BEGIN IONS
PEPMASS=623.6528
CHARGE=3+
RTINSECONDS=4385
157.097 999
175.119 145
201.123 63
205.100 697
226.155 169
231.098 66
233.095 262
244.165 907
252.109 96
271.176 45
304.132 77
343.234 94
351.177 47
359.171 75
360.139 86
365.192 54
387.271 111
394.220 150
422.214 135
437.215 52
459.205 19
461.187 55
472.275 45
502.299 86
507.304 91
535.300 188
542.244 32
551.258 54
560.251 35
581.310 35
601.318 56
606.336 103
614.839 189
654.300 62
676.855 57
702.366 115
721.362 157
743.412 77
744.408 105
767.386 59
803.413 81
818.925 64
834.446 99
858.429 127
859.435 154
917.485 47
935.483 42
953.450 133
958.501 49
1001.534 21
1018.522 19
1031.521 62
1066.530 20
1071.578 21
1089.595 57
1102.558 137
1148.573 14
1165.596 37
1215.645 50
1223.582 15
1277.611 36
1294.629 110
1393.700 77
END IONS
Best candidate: TMAVNHLADLTTEEVPK
Estimated probability: 0.99
Modified residues: none
Calculated monoisotopic mass: 1867.9350 Da
Precursor error: +0.9 ppm
Matched intensity: 51%
Protein: Cystein proteinase inhibitor protein salarin (salarin, Q70SU8)
Location: 80-96
Specificity: one end was not made by the enzyme
Fragment annotation: 205.100 (a2), 226.155 (y2-H2O), 231.098 (internal TE), 233.095 (b2), 244.165 (y2), 252.109 (internal NH), 304.132 (b3), 343.234 (y3), 351.177 (internal VNH), 360.139 (internal TEE), 365.192 (internal NHL), 422.214 (internal AVNH), 437.215 (internal HLAD), 459.205 (internal TEEV), 461.187 (internal TTEE), 472.275 (y4), 601.318 (y5), 654.300 (b6), 676.855 (y12^2), 702.366 (y6), 767.386 (b7), 803.413 (y7), 818.925 (y15^2), 953.450 (b9), 1031.521 (y9), 1066.530 (b10), 1102.558 (y10), 1215.645 (y11)

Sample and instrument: Organism: Salmo salar. Sample conditions: material: blood plasma. Digestion enzyme: trypsin. The instrument in this experiment was Q Exactive.